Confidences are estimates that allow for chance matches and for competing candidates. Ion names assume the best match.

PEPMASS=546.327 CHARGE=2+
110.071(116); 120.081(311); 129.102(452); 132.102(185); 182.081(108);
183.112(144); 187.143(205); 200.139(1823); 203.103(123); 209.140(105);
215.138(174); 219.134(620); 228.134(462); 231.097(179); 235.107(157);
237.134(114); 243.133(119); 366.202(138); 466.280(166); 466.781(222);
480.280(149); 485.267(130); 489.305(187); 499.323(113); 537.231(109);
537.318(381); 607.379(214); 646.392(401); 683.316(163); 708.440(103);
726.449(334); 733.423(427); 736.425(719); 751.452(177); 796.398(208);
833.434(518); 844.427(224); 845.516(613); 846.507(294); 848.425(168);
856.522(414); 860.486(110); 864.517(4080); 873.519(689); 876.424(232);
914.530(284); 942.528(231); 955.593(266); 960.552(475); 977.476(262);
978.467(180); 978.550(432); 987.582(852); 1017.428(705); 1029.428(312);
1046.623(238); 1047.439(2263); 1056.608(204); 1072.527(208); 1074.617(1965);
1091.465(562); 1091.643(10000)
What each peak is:
120.081: F immonium
132.102: y1
200.139: a2
219.134: y2
228.134: b2
366.202: y3
485.267: b4
489.305: y8^2+
499.323: int IKEK
537.318: precursor-H2O^2+
607.379: y5
708.440: b6-H2O
726.449: b6
736.425: y6
846.507: y7-H2O
864.517: y7
873.519: b7
960.552: b8
1091.643: precursor
Candidate: NIKEKLFSL
Match confidence: 99%
Protein: Transcription termination factor 1, mitochondrial (MTERF1, Q99551) | Protein positions: 295-303 | Measured neutral mass: 1090.639 Da | Order not fixed by the main ion series: K5-L6

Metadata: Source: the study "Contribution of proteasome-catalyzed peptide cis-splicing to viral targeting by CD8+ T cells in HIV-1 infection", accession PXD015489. This one is from Homo sapiens. The study asks whether proteasome-catalyzed peptide cis-splicing generates HLA class I-bound HIV-1 epitopes on infected cells. HLA-I peptides were immunoprecipitated from HIV-1-infected and uninfected human cell lines (C8166 T cells and CD4.221 single HLA allele transfectants) and sequenced de novo by LC-MS/MS to find spliced viral peptides. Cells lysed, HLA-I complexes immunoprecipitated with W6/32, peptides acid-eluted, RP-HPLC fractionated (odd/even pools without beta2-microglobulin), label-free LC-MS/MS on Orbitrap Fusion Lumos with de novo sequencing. The sample: strain: C8166; material: T cell line cells; treatment: HIV-1 IIIB infection; extract: HLA class I-bound peptides (W6/32 immunoprecipitation). No protease was used to prepare these peptides. Instrument used: Orbitrap Fusion Lumos.